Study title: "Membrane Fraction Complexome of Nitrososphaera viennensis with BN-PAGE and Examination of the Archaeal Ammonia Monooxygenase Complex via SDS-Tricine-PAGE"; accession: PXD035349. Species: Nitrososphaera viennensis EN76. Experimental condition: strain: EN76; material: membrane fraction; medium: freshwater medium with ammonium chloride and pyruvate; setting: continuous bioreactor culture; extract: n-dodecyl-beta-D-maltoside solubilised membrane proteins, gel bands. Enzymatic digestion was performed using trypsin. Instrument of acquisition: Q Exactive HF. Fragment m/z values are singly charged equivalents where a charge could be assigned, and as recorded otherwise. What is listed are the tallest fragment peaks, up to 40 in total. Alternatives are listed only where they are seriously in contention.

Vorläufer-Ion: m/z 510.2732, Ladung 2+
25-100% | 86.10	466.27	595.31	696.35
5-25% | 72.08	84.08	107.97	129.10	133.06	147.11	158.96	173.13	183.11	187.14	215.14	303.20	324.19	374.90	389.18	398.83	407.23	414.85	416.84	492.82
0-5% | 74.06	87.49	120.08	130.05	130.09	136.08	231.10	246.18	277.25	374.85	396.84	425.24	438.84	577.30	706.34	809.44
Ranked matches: {"[Gln->pyro-Glu]-QVLTEYGVK": 0.99}
Matched intensity: 68%
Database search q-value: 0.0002
Taxon: Nitrososphaera viennensis
Fragment ions: 86.10 imm. L/I, 696.35 y6, 595.31 y5, 466.27 y4, 183.11 a2, 147.11 y1, 72.08 imm. V, 215.14 int. LT, 303.20 y3, 84.08 imm. K-NH3, 129.10 y1-H2O, 187.14 int. LT-CO, 407.23 b4-H2O, 324.19 b3, 130.09 y1-NH3, 809.44 y7, 577.30 y5-H2O, 74.06 imm. T, 246.18 y2, 136.08 imm. Y, 231.10 int. TE, 425.24 b4